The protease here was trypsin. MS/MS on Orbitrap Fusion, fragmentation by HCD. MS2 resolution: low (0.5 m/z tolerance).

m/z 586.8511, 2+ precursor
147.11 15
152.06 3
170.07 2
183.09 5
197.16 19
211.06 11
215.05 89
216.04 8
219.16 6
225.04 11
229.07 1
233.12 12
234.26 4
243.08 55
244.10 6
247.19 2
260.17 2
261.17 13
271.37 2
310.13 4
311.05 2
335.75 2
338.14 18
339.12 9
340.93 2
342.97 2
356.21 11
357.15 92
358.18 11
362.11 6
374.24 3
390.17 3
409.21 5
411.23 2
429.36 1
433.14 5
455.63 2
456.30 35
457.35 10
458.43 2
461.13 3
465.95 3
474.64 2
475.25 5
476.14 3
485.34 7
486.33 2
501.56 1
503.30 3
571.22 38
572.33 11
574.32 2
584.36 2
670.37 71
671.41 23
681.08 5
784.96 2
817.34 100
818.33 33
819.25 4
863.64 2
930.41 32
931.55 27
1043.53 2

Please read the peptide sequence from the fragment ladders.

Taking the precursor at m/z 586.8511 with its charge of 2+, we get a neutral mass of 1171.688 Da.

From a start of water plus a proton (19.018), the y ions read from the C-terminal end:
y1 147.11: +128.09 = K/Q
y2 260.17: +113.06 = L/I
y3 357.15: +96.98 = P
y4 456.30: +99.15 = V
y5 571.22: +114.92 = D
y6 670.37: +99.15 = V
y7 817.34: +146.97 = F
y8 930.41: +113.07 = L/I
Last y ion to whole peptide (MH+): 242.28 = a gap that fits E + L/I, or K/Q + N (order open)

b series, reading in from the N-terminus, initial value a proton (1.007):
b2 243.08: +242.07 = a gap that fits E + L/I, or K/Q + N (order open)
b3 356.21: +113.13 = L/I
b4 503.30: +147.09 = F

Together the steps give [gap 242.07]LFVDVPL(K/Q), with each open stretch written as its mass. L is written for L/I.

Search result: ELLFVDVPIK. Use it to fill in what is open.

Gap 242.07 -> EL (242.127)
The whole peptide comes to 1171.685 Da, against 1171.688 measured.

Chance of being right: 0.99
Annotation:
817.34: y7
357.15: y3
215.05: a2
670.37: y6
243.08: b2
571.22: y5
456.30: y4
818.33: y7 13C
930.41: y8
671.41: y6 13C
338.14: b3-H2O
147.11: y1
358.18: y3 13C
225.04: b2-H2O
356.21: b3
572.33: y5 13C
457.35: y4 13C
485.34: b4-H2O
409.21: y7^2
475.25: a4
503.30: b4
465.95: y8^2
260.17: y2
486.33: b4-H2O 13C